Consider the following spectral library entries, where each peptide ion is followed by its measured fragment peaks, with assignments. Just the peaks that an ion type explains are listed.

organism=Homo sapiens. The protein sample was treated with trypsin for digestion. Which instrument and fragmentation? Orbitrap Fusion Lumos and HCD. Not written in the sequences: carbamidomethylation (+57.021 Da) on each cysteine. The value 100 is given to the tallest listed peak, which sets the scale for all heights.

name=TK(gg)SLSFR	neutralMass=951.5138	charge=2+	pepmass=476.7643
#peak_mz	Int. %	assignment
175.1190	15	y1
322.1892	6	y2
409.2196	14	y3
426.2405	6	y6^2+
522.3029	15	y4
609.3361	100	y5
Confidence: very strong

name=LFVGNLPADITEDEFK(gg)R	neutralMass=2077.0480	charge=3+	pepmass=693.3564
#peak_mz	Int. %	assignment
233.1646	84	a2
261.1596	69	b2
717.8406	100	y11^2+
808.4004	47	y5
937.4518	51	y6
1038.4797	90	y7
1151.5785	43	y8
1266.5719	35	y9
1337.6097	31	y10
1434.6892	92	y11
Confidence: very strong